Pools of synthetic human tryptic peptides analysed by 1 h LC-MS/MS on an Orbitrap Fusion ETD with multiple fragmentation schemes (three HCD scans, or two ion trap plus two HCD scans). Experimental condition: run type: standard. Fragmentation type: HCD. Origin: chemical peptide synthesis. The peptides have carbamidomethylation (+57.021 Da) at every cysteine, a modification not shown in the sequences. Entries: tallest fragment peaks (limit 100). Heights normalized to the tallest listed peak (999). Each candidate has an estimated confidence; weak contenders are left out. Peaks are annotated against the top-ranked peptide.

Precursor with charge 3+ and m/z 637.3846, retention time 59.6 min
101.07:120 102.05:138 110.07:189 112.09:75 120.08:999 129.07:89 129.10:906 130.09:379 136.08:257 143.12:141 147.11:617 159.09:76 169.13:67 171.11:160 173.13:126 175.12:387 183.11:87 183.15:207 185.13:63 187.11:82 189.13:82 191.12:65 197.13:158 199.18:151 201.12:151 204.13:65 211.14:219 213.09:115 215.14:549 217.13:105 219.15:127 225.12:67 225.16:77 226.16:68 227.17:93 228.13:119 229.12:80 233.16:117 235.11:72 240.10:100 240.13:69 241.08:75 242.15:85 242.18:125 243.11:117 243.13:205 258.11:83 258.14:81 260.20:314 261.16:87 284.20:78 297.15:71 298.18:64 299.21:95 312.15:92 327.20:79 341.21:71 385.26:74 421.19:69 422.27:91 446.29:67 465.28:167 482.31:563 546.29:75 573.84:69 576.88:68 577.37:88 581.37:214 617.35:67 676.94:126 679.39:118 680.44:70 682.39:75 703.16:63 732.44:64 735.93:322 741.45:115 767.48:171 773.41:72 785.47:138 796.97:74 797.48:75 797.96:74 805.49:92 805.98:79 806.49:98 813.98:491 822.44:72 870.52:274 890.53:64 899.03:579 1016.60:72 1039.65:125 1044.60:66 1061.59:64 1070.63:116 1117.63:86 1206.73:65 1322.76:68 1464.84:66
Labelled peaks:
* 175.12 = y1
* 385.26 = y3
* 482.31 = y4
* 581.37 = y5
* 680.44 = y6
* 767.48 = y7
* 1070.63 = y10
* 679.39 = y12(2+)
* 735.93 = y13(2+)
* 785.47 = y14(2+)
* 813.98 = y15(2+)
* 870.52 = y16(2+)
* 899.03 = y17(2+)
* 171.11 = b2
* 284.20 = b3
* 341.21 = b4
* 1044.60 = b10
* 465.28 = y4-NH3
* 890.53 = y17-NH3(2+)
* 422.27 = b5-H2O
* 143.12 = a2
* 1016.60 = a10
* 228.13 = internal-GLG
* 327.20 = internal-GLGV
* 112.09 = imm. R-NH3
* 120.08 = imm. F
Candidate: IGLGVLMRGFVSVVPPIR (confidence 0.99)
Mass error: -0.8 ppm; Explained intensity: 38%; Bonds covered: 14 of 17; Order not fixed by the main ion series: M7-R8, G9-F10, P16-I17